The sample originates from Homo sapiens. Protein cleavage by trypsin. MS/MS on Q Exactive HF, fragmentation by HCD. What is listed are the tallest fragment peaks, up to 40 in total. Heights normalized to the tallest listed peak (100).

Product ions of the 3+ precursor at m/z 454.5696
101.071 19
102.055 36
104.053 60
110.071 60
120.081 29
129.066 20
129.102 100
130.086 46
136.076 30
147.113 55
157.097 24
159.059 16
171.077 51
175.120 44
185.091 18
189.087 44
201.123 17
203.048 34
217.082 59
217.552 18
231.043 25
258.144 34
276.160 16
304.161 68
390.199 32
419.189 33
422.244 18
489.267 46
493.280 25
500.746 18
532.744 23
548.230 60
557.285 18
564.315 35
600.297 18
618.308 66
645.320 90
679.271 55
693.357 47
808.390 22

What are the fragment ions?
mz,ion
147.113,y1
390.199,y3
489.267,y4
618.308,y5
645.320,b7
129.102,y1-H2O
130.086,y1-NH3
258.144,y2-H2O
600.297,y5-H2O
102.055,imm(E)

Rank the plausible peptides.
KVGGTSDVEVNEK (almost certain)

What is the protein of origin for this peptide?
60 kDa heat shock protein, mitochondrial (HSPD1, P10809), residues 405 to 417.

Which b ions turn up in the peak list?
b7.

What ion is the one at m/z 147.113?
The peak at m/z 147.113 is the ion y1, which here means the last residue (K), charge 1+.

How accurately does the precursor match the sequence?
Error in ppm: +2.6 (calculated m/z 454.5684).